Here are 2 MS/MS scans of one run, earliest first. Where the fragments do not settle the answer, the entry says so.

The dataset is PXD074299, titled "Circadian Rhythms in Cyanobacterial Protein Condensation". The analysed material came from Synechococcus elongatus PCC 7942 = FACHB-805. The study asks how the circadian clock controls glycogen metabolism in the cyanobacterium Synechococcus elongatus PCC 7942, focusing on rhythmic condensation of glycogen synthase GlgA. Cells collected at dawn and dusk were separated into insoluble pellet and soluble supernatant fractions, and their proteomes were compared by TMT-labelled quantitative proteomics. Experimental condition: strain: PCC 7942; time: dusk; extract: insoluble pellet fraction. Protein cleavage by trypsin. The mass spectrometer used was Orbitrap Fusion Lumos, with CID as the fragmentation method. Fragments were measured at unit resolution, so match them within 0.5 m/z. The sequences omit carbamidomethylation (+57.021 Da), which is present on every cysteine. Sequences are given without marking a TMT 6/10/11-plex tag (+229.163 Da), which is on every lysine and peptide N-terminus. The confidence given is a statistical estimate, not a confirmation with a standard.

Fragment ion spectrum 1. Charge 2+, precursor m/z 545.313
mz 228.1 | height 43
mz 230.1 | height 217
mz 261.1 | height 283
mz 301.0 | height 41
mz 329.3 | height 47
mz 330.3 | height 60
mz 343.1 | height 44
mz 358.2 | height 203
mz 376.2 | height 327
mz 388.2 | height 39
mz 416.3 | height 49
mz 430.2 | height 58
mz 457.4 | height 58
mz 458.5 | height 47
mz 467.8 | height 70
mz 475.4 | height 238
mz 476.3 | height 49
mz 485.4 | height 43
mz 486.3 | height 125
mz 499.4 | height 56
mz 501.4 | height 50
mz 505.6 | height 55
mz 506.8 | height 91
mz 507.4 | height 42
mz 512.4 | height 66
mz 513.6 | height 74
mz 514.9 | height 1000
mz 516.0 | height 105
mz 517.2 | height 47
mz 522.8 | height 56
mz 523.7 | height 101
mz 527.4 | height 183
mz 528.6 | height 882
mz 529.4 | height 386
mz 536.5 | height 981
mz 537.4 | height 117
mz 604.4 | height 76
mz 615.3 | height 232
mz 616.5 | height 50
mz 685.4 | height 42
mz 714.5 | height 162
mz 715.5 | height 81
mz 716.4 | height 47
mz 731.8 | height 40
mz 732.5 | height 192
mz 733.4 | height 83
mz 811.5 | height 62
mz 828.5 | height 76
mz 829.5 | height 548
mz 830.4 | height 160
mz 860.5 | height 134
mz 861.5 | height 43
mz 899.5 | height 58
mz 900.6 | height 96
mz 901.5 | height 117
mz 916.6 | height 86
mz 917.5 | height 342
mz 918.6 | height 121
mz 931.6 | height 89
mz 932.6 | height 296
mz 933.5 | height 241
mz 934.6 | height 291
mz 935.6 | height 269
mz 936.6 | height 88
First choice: none found

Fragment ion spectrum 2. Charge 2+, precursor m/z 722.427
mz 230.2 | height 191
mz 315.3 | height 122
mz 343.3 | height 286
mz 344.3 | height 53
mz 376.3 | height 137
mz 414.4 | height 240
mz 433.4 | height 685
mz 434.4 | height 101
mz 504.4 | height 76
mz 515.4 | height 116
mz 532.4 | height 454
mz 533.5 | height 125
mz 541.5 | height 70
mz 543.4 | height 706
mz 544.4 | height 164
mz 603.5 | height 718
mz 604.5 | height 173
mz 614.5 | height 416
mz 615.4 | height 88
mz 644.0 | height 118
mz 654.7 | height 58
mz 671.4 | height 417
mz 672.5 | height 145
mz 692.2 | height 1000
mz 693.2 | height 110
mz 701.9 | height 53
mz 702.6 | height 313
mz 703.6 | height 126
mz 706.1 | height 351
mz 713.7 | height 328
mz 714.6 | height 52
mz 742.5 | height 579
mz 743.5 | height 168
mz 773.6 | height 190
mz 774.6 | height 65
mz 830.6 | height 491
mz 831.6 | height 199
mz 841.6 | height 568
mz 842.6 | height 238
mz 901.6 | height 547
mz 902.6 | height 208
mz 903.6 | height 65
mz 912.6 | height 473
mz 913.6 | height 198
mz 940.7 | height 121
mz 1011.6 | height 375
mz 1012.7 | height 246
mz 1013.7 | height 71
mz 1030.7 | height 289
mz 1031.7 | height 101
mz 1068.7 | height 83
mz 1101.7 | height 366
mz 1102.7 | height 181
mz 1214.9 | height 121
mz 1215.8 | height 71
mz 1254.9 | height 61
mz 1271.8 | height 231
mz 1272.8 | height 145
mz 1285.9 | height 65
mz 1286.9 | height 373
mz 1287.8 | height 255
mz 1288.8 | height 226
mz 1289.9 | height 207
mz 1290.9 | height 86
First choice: unknown